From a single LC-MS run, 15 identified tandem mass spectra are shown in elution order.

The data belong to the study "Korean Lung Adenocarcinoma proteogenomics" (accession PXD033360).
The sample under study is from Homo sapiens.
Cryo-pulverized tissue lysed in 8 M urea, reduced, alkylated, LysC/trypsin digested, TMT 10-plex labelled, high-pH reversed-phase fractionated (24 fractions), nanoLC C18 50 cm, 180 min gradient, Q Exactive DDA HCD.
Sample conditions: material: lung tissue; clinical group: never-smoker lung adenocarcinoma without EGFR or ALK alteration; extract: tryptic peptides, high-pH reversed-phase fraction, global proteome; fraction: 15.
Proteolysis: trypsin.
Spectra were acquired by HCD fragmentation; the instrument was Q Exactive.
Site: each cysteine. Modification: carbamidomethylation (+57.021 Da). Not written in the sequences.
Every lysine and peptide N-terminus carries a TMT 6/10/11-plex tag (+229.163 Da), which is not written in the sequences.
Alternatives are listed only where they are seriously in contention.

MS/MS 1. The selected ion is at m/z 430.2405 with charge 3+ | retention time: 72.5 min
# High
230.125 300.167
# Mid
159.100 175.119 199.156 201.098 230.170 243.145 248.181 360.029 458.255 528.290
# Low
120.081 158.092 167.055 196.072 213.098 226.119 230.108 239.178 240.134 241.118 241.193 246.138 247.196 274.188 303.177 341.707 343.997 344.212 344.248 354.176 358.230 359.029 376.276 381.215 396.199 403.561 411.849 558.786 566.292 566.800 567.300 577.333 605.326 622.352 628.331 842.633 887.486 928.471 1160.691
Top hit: NNFRPQQR (high)
Elemental formula: C52[13C]4H90N19[15N]O15
Calculated monoisotopic mass: 1287.6999 Da
Share of listed intensity explained: 18%
Interpreted peaks: y1 at 175.12; y2 at 303.18; y4 at 528.29; b1 at 344.21; b2 at 458.26; b3 at 605.33; b4(2+) at 381.22; y1-NH3 at 158.09; y7-NH3 at 928.47; a3 at 577.33; imm F at 120.08; intact tag at 230.17

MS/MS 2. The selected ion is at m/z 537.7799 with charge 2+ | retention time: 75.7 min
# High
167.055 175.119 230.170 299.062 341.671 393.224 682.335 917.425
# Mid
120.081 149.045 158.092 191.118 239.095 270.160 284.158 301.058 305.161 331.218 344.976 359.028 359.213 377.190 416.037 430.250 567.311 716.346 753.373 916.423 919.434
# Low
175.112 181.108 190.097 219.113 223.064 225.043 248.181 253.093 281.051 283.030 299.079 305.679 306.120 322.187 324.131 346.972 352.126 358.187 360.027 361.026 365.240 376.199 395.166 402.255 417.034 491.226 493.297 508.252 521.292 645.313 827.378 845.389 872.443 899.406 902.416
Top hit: EAHDAFR (very high)
Elemental formula: C44[13C]4H72N13[15N]O14
Calculated monoisotopic mass: 1073.5457 Da
Share of listed intensity explained: 56%
Interpreted peaks: y1 at 175.12; y2 at 322.19; y3 at 393.22; y4 at 508.25; y5 at 645.31; y6 at 716.35; b1 at 359.21; b2 at 430.25; b3 at 567.31; b4 at 682.34; b4(2+) at 341.67; b5 at 753.37; b5(2+) at 377.19; y1-NH3 at 158.09; y2-NH3 at 305.16; y3-NH3 at 376.20; y4-NH3 at 491.23; a1 at 331.22; a2 at 402.26; int(AF-CO) at 191.12; int(AF) at 219.11; int(HD) at 253.09; int(AHD) at 324.13; int(AHDA) at 395.17; imm F at 120.08; intact tag at 230.17

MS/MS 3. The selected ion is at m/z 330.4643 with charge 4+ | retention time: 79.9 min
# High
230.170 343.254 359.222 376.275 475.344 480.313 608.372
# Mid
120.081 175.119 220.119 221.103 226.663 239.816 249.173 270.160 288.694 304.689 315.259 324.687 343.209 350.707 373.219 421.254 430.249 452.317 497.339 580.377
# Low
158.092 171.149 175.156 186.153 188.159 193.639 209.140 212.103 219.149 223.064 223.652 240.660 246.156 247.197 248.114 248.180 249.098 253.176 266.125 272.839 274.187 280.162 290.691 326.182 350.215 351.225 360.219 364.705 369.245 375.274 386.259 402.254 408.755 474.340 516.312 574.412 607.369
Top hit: LHQHVVK (very high)
Elemental formula: C55[13C]8H105N15[15N]2O13
Calculated monoisotopic mass: 1317.8287 Da
Share of listed intensity explained: 49%
Interpreted peaks: y1 at 376.28; y2 at 475.34; y3 at 574.41; b1 at 343.25; b2 at 480.31; b2(2+) at 240.66; b3 at 608.37; b3(2+) at 304.69; b4(2+) at 373.22; b4-NH3(2+) at 364.71; a1 at 315.26; a2 at 452.32; a3 at 580.38; int(HQ) at 266.13; intact tag at 230.17

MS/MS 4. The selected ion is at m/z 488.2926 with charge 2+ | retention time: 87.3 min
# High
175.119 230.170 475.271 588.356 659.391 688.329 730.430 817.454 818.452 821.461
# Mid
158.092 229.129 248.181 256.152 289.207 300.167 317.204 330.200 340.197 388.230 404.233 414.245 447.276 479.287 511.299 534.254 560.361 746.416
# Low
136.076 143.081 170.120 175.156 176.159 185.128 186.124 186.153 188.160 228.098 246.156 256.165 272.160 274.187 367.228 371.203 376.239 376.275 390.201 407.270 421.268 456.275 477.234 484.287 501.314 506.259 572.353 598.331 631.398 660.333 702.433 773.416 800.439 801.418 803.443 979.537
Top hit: SSALAAAR (very high)
Elemental formula: C38[13C]4H75N12[15N]O13
Calculated monoisotopic mass: 974.5712 Da
Share of listed intensity explained: 59%
Interpreted peaks: y1 at 175.12; y2 at 246.16; y4 at 388.23; y5 at 501.31; y6 at 572.35; b1 at 317.20; b2 at 404.23; b3 at 475.27; b4 at 588.36; b5 at 659.39; b6 at 730.43; y1-NH3 at 158.09; y2-NH3 at 229.13; y3-NH3 at 300.17; y4-NH3 at 371.20; y5-NH3 at 484.29; a1 at 289.21; a2 at 376.24; a3 at 447.28; a4 at 560.36; a5 at 631.40; a6 at 702.43; parent-H2O(2+) at 479.29; int(AA) at 143.08; int(AL) at 185.13; int(ALA) at 256.17; int(SAL) at 272.16; intact tag at 230.17

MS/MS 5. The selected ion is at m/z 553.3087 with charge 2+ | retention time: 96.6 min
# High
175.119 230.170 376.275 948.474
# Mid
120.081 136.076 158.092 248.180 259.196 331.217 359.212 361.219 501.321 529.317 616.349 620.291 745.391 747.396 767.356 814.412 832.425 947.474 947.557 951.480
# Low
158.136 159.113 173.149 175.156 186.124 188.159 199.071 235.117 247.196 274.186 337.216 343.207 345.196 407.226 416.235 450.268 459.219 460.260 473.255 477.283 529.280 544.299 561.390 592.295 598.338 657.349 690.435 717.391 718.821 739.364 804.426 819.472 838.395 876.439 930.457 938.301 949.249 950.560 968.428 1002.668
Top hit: EGLSESVR (very high)
Elemental formula: C43[13C]4H81N12[15N]O17
Calculated monoisotopic mass: 1104.5978 Da
Share of listed intensity explained: 48%
Interpreted peaks: y1 at 175.12; y2 at 274.19; y3 at 361.22; y7 at 747.40; b1 at 359.21; b2 at 416.24; b3 at 529.32; b4 at 616.35; b5 at 745.39; b6 at 832.43; y1-NH3 at 158.09; y3-H2O at 343.21; b4-H2O at 598.34; b6-H2O at 814.41; a1 at 331.22; a3 at 501.32; a6 at 804.43; parent-H2O(2+) at 544.30; intact tag at 230.17

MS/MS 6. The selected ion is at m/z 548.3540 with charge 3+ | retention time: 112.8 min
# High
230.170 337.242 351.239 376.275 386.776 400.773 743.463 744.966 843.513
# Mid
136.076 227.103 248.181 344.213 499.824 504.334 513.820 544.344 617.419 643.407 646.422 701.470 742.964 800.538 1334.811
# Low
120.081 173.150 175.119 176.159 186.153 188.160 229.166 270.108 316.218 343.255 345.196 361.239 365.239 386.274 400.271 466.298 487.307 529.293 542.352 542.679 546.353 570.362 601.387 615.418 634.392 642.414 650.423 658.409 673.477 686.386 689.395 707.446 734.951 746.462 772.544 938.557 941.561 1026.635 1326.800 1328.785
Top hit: NKVPELQK (very high)
Elemental formula: C66[13C]12H134N15[15N]3O19
Calculated monoisotopic mass: 1642.0386 Da
Share of listed intensity explained: 54%
Interpreted peaks: y1 at 376.28; y2 at 504.33; y3 at 617.42; y4 at 746.46; y5 at 843.51; y7(2+) at 650.42; b1 at 344.21; b2 at 701.47; b2(2+) at 351.24; b3 at 800.54; b3(2+) at 400.77; b5 at 1026.64; b5(2+) at 513.82; b6(2+) at 570.36; b7(2+) at 634.39; y2-NH3 at 487.31; a1 at 316.22; a2 at 673.48; a3 at 772.54; parent-H2O(3+) at 542.35; parent-NH3(3+) at 542.68; int(PE) at 227.10; intact tag at 230.17

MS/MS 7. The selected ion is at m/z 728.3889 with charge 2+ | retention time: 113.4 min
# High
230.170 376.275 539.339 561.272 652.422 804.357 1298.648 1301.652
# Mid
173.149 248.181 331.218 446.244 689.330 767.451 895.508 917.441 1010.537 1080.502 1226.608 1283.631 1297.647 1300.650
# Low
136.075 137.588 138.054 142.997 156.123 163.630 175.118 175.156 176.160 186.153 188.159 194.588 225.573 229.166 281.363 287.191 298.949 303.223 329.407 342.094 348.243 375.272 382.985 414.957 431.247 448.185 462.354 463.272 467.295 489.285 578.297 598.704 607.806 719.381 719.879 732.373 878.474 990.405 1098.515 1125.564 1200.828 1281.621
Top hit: TDDQDIYK (very high)
Elemental formula: C58[13C]8H104N12[15N]2O22
Calculated monoisotopic mass: 1454.7659 Da
Share of listed intensity explained: 70%
Interpreted peaks: y1 at 376.28; y2 at 539.34; y3 at 652.42; y4 at 767.45; y5 at 895.51; y6 at 1010.54; y7 at 1125.56; b1 at 331.22; b2 at 446.24; b3 at 561.27; b4 at 689.33; b5 at 804.36; b6 at 917.44; b7 at 1080.50; y5-NH3 at 878.47; a1 at 303.22; parent-H2O(2+) at 719.38; parent-NH3(2+) at 719.88; imm Y at 136.08; intact tag at 230.17

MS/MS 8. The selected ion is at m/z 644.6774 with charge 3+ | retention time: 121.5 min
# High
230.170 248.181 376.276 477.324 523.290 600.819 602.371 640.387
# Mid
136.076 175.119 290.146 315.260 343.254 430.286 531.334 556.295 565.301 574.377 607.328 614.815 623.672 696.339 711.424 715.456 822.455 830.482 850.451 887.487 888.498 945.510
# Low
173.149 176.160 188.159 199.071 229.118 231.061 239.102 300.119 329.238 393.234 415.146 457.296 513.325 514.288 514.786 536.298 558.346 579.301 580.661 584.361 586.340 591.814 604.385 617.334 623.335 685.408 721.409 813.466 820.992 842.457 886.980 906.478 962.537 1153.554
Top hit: ISTAIDDM(+15.99)EAYTK (high)
Elemental formula: C78[13C]8H140N16[15N]2O29S
Calculated monoisotopic mass: 1930.9963 Da
Share of listed intensity explained: 56%
Interpreted peaks: y1 at 376.28; y2 at 477.32; y3 at 640.39; y4 at 711.42; b1 at 343.25; b2 at 430.29; b3 at 531.33; b4 at 602.37; b5 at 715.46; b6 at 830.48; b7 at 945.51; y5-H2O at 822.46; y8-CH4SO at 1153.55; b3-H2O at 513.33; b4-H2O at 584.36; a1 at 315.26; a4 at 574.38; int(ID) at 229.12; int(DD) at 231.06; imm Y at 136.08; intact tag at 230.17

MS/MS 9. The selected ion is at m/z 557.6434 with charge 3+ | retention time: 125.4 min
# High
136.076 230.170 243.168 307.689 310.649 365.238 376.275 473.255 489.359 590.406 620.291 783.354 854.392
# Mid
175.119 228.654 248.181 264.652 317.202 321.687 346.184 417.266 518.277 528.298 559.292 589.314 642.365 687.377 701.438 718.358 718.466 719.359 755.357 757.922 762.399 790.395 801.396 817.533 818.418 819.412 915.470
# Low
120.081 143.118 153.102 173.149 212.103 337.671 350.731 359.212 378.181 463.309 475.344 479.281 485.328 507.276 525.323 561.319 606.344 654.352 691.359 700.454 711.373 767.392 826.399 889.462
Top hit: ENM(+15.99)YAVQTLK (very high)
Elemental formula: C68[13C]8H125N15[15N]2O22S
Calculated monoisotopic mass: 1669.9115 Da
Share of listed intensity explained: 54%
Interpreted peaks: y1 at 376.28; y2 at 489.36; y3 at 590.41; y4 at 718.47; y5 at 817.53; b1 at 359.21; b2 at 473.26; b3 at 620.29; b4 at 783.35; b5 at 854.39; y4-H2O at 700.45; y4-NH3 at 701.44; y4-H2O(2+) at 350.73; b4-CH4SO at 719.36; b5-CH4SO at 790.40; b6-CH4SO at 889.46; a4 at 755.36; a5 at 826.40; imm Y at 136.08; intact tag at 230.17

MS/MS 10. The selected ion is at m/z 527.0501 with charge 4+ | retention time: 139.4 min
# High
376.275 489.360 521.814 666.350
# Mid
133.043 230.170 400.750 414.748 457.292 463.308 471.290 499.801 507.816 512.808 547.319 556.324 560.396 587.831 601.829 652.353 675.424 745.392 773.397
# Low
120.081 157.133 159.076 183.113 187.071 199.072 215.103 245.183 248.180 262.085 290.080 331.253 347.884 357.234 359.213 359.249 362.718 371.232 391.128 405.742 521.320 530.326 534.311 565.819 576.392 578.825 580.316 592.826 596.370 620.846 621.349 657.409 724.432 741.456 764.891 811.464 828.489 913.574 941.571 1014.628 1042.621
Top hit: RQVQSLTCEVDALK (very high)
Elemental formula: C84[13C]8H159N23[15N]2O28S
Calculated monoisotopic mass: 2104.1716 Da
Share of listed intensity explained: 69%
Interpreted peaks: y1 at 376.28; y2 at 489.36; y2(2+) at 245.18; y3 at 560.40; y4 at 675.42; b4 at 741.46; b4(2+) at 371.23; b5 at 828.49; b5(2+) at 414.75; b6 at 941.57; b6(2+) at 471.29; b7 at 1042.62; b7(2+) at 521.81; b8(2+) at 601.83; b9(2+) at 666.35; b11(2+) at 773.40; y1-NH3 at 359.25; y4-H2O at 657.41; b3-NH3 at 596.37; b4-NH3 at 724.43; b4-NH3(2+) at 362.72; b5-NH3 at 811.46; b5-H2O(2+) at 405.74; b7-H2O(2+) at 512.81; b8-H2O(2+) at 592.83; b11-NH3(2+) at 764.89; a6 at 913.57; a7 at 1014.63; int(DA-CO) at 159.08; int(DA) at 187.07; int(VD) at 215.10; int(TC) at 262.09; int(CE) at 290.08; int(TCE) at 391.13; imm C(cam) at 133.04; intact tag at 230.17

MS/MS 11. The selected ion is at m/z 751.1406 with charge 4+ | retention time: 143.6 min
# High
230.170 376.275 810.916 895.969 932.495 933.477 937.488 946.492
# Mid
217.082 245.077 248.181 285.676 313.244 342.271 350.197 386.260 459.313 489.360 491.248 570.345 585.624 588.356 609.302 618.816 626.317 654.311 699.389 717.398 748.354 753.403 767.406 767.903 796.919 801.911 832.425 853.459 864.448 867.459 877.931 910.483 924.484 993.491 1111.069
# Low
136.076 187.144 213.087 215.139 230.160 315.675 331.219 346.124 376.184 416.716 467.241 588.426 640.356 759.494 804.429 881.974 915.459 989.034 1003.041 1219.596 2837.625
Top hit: TCYPLESRPSLSLGTITDEEM(+15.99)K (very high)
Elemental formula: C123[13C]8H215N29[15N]2O44S2
Calculated monoisotopic mass: 3000.5190 Da
Share of listed intensity explained: 66%
Interpreted peaks: y1 at 376.28; b1 at 331.22; b2 at 491.25; b3 at 654.31; b5 at 864.45; b6 at 993.49; b8(2+) at 618.82; b11(2+) at 767.41; b12(2+) at 810.92; b13(2+) at 867.46; b14(2+) at 895.97; b15(2+) at 946.49; b16(2+) at 1003.04; b18(2+) at 1111.07; y2-CH4SO at 459.31; y3-CH4SO at 588.36; y4-CH4SO at 717.40; y5-CH4SO at 832.43; y6-CH4SO at 933.48; b8-NH3 at 1219.60; b12-H2O(2+) at 801.91; b15-H2O(2+) at 937.49; a3 at 626.32; int(TI-CO) at 187.14; int(TI) at 215.14; int(ES) at 217.08; int(DE) at 245.08; int(TDE) at 346.12; imm Y at 136.08; intact tag at 230.17; b11(2+)+i at 767.90

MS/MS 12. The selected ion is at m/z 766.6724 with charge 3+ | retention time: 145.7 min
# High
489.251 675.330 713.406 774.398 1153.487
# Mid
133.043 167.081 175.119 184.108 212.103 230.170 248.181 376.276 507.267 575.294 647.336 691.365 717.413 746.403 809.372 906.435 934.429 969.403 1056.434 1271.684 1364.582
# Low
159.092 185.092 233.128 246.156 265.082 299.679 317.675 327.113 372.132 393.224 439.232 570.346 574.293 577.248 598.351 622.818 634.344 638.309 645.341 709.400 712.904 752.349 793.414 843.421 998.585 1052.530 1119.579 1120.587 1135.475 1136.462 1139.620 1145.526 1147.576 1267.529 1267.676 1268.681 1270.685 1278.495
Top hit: SGDWVCPNPSCGNMNFAR (very high)
Elemental formula: C93[13C]4H145N28[15N]O30S3
Calculated monoisotopic mass: 2296.9979 Da
Share of listed intensity explained: 68%
Interpreted peaks: y1 at 175.12; y2 at 246.16; y3 at 393.22; y4 at 507.27; y5 at 638.31; y6 at 752.35; y7 at 809.37; y8 at 969.40; y9 at 1056.43; y10 at 1153.49; y10(2+) at 577.25; y11 at 1267.53; y12 at 1364.58; b3 at 489.25; b4 at 675.33; b5 at 774.40; b6 at 934.43; b8 at 1145.53; y10-H2O at 1135.48; y10-NH3 at 1136.46; a4 at 647.34; a5 at 746.40; a6 at 906.44; int(PS-H2O) at 167.08; int(PN-CO) at 184.11; int(PS) at 185.09; int(PN) at 212.10; int(CPN) at 372.13; imm C(cam) at 133.04; imm W at 159.09; intact tag at 230.17

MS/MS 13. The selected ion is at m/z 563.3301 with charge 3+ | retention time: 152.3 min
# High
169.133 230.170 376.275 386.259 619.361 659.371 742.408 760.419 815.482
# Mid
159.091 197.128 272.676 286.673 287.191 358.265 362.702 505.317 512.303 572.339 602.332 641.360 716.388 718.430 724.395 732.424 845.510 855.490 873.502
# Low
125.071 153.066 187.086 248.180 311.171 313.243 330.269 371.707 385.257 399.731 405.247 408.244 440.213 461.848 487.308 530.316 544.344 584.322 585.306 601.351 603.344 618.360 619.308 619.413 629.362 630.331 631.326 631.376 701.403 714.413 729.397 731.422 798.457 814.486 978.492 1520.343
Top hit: GVWSTLPVNEK (very high)
Elemental formula: C72[13C]8H128N16[15N]2O21
Calculated monoisotopic mass: 1686.9711 Da
Share of listed intensity explained: 86%
Interpreted peaks: y1 at 376.28; y2 at 505.32; y3 at 619.36; y4 at 718.43; y5 at 815.48; y5(2+) at 408.24; y10(2+) at 701.40; b1 at 287.19; b2 at 386.26; b3 at 572.34; b4 at 659.37; b5 at 760.42; b6 at 873.50; y2-H2O at 487.31; y3-H2O at 601.35; y3-NH3 at 602.33; y5-NH3 at 798.46; y5-NH3(2+) at 399.73; b4-H2O at 641.36; b5-H2O at 742.41; b6-H2O at 855.49; a2 at 358.27; a3 at 544.34; a4 at 631.38; a5 at 732.42; a6 at 845.51; int(PV-CO) at 169.13; int(PV) at 197.13; int(PVN) at 311.17; int(PVNE) at 440.21; imm W at 159.09; intact tag at 230.17

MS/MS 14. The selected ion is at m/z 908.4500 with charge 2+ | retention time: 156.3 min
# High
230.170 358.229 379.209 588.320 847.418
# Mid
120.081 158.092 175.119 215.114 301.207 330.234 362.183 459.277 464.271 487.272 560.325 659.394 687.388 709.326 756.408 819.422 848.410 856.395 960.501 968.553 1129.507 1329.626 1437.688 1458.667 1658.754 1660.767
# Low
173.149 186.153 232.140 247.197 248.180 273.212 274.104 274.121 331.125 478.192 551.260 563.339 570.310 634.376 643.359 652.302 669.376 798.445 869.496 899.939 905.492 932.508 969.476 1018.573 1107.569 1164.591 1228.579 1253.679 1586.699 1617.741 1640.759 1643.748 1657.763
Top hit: QETVCIFGTGDFGR (very high)
Elemental formula: C76[13C]4H123N20[15N]O25S
Calculated monoisotopic mass: 1814.8824 Da
Share of listed intensity explained: 78%
Interpreted peaks: y1 at 175.12; y2 at 232.14; y3 at 379.21; y5 at 551.26; y6 at 652.30; y7 at 709.33; y8 at 856.40; y9 at 969.48; y10 at 1129.51; y11 at 1228.58; y12 at 1329.63; y13 at 1458.67; b1 at 358.23; b2 at 487.27; b3 at 588.32; b4 at 687.39; b5 at 847.42; b6 at 960.50; b7 at 1107.57; b8 at 1164.59; b11 at 1437.69; y1-NH3 at 158.09; y2-NH3 at 215.11; y3-NH3 at 362.18; b3-H2O at 570.31; b4-H2O at 669.38; a1 at 330.23; a2 at 459.28; a3 at 560.33; a4 at 659.39; a5 at 819.42; a6 at 932.51; parent-NH3(2+) at 899.94; int(TGD) at 274.10; int(CI) at 274.12; int(GTGD) at 331.13; imm F at 120.08; intact tag at 230.17

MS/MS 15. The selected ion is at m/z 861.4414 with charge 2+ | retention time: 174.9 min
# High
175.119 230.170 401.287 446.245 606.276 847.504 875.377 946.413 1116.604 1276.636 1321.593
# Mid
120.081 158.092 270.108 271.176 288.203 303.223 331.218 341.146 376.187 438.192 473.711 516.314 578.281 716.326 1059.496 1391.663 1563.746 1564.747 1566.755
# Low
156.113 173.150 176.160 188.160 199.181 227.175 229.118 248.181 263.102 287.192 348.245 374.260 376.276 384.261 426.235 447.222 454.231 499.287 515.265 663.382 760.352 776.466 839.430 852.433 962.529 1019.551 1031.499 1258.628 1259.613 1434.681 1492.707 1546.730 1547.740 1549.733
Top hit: TDCPGDALFDLLR (very high)
Elemental formula: C72[13C]4H121N18[15N]O24S
Calculated monoisotopic mass: 1720.8657 Da
Share of listed intensity explained: 84%
Interpreted peaks: y1 at 175.12; y2 at 288.20; y3 at 401.29; y4 at 516.31; y5 at 663.38; y6 at 776.47; y7 at 847.50; y8 at 962.53; y9 at 1019.55; y10 at 1116.60; y11 at 1276.64; y12 at 1391.66; b1 at 331.22; b2 at 446.25; b3 at 606.28; b5 at 760.35; b6 at 875.38; b7 at 946.41; b8 at 1059.50; b10 at 1321.59; b11 at 1434.68; y1-NH3 at 158.09; y2-NH3 at 271.18; y3-NH3 at 384.26; y4-NH3 at 499.29; y11-H2O at 1258.63; y11-NH3 at 1259.61; a1 at 303.22; a3 at 578.28; a8 at 1031.50; parent-H2O(2+) at 852.43; int(LL-CO) at 199.18; int(LL) at 227.18; int(DL) at 229.12; int(FD) at 263.10; int(PGD) at 270.11; int(PGDA) at 341.15; int(LFD) at 376.19; int(DALF) at 447.22; int(PGDAL) at 454.23; imm F at 120.08; intact tag at 230.17